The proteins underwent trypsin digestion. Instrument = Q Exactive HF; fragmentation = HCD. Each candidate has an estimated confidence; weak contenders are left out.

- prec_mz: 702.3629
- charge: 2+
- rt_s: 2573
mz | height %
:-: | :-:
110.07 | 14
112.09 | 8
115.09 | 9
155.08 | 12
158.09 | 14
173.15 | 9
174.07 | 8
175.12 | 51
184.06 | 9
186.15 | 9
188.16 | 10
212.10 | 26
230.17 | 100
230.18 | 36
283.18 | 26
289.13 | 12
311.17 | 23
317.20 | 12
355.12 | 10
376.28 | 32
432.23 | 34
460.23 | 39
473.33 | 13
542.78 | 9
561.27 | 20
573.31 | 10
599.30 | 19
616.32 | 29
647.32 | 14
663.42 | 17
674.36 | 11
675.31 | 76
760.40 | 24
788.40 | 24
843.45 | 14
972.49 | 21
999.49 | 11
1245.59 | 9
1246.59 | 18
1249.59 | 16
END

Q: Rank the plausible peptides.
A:
1. (+229.16)-SDENIPGGVMR	99%

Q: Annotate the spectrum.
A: 175.12 is y1 | 616.32 is y6 | 843.45 is y8 | 972.49 is y9 | 317.20 is b1 | 432.23 is b2 | 561.27 is b3 | 675.31 is b4 | 788.40 is b5 | 999.49 is b8 | 158.09 is y1-NH3 | 289.13 is y2-NH3 | 599.30 is y6-NH3 | 647.32 is a4 | 760.40 is a5 | 212.10 is int(PGG) | 311.17 is int(PGGV) | 112.09 is imm(R-NH3) | 230.17 is cleaved tag

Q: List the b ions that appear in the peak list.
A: b1, b2, b3, b4, b5 and b8.